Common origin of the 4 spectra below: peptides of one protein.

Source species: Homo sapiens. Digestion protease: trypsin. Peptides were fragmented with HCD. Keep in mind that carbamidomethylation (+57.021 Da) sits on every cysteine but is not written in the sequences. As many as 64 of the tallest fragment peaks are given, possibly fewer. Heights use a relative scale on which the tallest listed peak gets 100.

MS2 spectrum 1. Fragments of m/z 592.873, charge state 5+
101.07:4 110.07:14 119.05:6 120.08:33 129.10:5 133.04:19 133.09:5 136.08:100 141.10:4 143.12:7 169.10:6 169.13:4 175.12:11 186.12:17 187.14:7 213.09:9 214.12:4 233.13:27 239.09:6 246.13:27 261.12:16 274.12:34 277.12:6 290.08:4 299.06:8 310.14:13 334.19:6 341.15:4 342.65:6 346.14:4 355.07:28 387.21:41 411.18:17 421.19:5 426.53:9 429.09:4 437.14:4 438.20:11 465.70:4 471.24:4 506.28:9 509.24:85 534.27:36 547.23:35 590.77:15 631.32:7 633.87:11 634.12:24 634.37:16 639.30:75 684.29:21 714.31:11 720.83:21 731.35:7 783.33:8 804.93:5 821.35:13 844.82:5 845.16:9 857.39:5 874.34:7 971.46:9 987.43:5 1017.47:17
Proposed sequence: CILFPPDQFECLYPYPVHHPCDR [firm]
Matched peaks: {"imm(Q)": 101.07, "imm(H)": 110.07, "imm(F)": 120.08, "a1": 133.04, "imm(Y)": 136.08, "y1": 175.12, "internal PD": 213.09, "internal YP-28": 233.13, "a2": 246.13, "internal YP": 261.12, "b2": 274.12, "internal FE": 277.12, "internal EC": 290.08, "internal PPD": 310.14, "internal PVH": 334.19, "internal PDQ": 341.15, "y5^2+": 342.65, "b3": 387.21, "y6^2+": 411.18, "y10^3+": 426.53, "internal PPDQ": 438.20, "internal PVHH": 471.24, "a4": 506.28, "y8^2+": 509.24, "b4": 534.27, "y4": 547.23, "y9^2+": 590.77, "b5": 631.32, "y10^2+": 639.30, "y5": 684.29, "internal PPDQFE": 714.31, "y11^2+": 720.83, "y6": 821.35, "y13^2+": 857.39, "b8": 971.46, "y8": 1017.47}

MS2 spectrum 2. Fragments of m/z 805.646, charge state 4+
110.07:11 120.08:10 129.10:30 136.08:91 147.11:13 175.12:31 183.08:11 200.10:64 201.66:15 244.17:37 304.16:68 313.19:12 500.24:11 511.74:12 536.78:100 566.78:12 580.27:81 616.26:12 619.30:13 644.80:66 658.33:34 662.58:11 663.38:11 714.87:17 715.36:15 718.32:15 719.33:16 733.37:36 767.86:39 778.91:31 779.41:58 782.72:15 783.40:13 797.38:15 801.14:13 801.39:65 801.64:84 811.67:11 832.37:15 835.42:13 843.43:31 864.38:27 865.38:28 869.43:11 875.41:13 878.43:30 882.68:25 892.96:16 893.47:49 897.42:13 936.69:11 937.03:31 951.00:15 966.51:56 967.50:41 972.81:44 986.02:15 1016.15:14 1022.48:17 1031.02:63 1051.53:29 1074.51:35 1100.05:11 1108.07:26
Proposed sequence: SNREEMKFHEFVEKLQDIQQRGGEER [firm]
Matched peaks: {"imm(H)": 110.07, "imm(F)": 120.08, "y1": 175.12, "y2": 304.16, "b8^2+": 511.74, "y9^2+": 536.78, "b9^2+": 580.27, "b5": 616.26, "b10^2+": 644.80, "y11^2+": 658.33, "y12^2+": 714.87, "b11^2+": 718.32, "y18^3+": 733.37, "b12^2+": 767.86, "y13^2+": 778.91, "prec-18^4+": 801.14, "prec-17^4+": 801.39, "prec-17^4+ isotope": 801.64, "b13^2+": 832.37, "y14^2+": 843.43, "b7": 875.41, "y15^2+": 892.96, "y16^2+": 966.51, "b24^3+": 972.81, "b8": 1022.48, "y17^2+": 1031.02, "b17^2+": 1074.51}

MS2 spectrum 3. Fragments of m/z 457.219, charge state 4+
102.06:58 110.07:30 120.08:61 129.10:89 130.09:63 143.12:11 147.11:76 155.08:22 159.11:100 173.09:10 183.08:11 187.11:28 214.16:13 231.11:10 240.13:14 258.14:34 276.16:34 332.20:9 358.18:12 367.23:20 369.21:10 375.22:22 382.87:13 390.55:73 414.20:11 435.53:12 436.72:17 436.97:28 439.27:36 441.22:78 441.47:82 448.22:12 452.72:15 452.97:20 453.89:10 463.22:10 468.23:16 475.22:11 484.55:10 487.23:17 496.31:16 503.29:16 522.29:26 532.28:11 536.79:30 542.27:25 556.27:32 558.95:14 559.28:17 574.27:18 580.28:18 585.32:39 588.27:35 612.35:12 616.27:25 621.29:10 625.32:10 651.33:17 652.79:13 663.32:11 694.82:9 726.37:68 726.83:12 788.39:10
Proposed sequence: SNREEM(ox)KFHEFVEK [firm]
Matched peaks: {"imm(E)": 102.06, "imm(H)": 110.07, "imm(F)": 120.08, "y1-18": 129.10, "y1-17": 130.09, "y1": 147.11, "y2-18": 258.14, "y2": 276.16, "b3": 358.18, "y3": 375.22, "b10^3+": 435.53, "prec-64^4+": 441.22, "prec-64^4+ isotope": 441.47, "prec-18^4+": 452.72, "prec-17^4+": 452.97, "y7^2+": 468.23, "b11^3+": 484.55, "b4": 487.23, "y4": 522.29, "y8^2+": 532.28, "y12^3+": 542.27, "y13^3+": 580.28, "b9^2+": 588.27, "b5": 616.27, "y5": 651.33, "b10^2+": 652.79, "y6": 788.39}

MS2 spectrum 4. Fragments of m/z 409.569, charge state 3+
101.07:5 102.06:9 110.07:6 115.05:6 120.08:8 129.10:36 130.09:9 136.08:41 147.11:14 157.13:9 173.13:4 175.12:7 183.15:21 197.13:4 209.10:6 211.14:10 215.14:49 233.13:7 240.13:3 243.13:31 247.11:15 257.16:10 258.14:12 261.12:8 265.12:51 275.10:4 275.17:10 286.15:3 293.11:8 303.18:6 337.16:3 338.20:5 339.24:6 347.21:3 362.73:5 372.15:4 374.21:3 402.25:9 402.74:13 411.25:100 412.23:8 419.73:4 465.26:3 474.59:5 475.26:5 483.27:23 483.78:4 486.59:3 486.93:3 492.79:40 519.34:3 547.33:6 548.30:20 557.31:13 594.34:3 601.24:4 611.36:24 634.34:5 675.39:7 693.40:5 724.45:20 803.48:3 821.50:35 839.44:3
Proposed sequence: IEYPLKAHQK [firm]
Matched peaks: {"imm(Q)": 101.07, "imm(E)": 102.06, "imm(H)": 110.07, "y1-18": 129.10, "y1-17": 130.09, "imm(Y)": 136.08, "y1": 147.11, "internal PL-28": 183.15, "internal AH": 209.10, "internal PL": 211.14, "a2": 215.14, "internal YP-28": 233.13, "b2": 243.13, "y2-18": 257.16, "y2-17": 258.14, "internal YP": 261.12, "internal EY-28": 265.12, "internal EY-18": 275.10, "y2": 275.17, "internal EY": 293.11, "internal AHQ": 337.16, "internal PLK": 339.24, "y6^2+": 362.73, "internal YPL": 374.21, "y7-17^2+": 402.74, "y7^2+": 411.25, "y3": 412.23, "y4-18": 465.26, "y4": 483.27, "y8^2+": 492.79, "internal PLKAH": 547.33, "y9-18^2+": 548.30, "y9^2+": 557.31, "y5-17": 594.34, "y5": 611.36, "internal PLKAHQ": 675.39, "y6": 724.45, "y7": 821.50}

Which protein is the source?
Hypoxia-inducible factor 1-alpha inhibitor (HIF1AN, Q9NWT6).

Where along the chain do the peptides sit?
SNREEMKFHEFVEK (118-131), SNREEMKFHEFVEKLQDIQQRGGEER (118-143), CILFPPDQFECLYPYPVHHPCDR (216-238), IEYPLKAHQK (306-315).

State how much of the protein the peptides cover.
That is 59 of 349 residues, so 17%.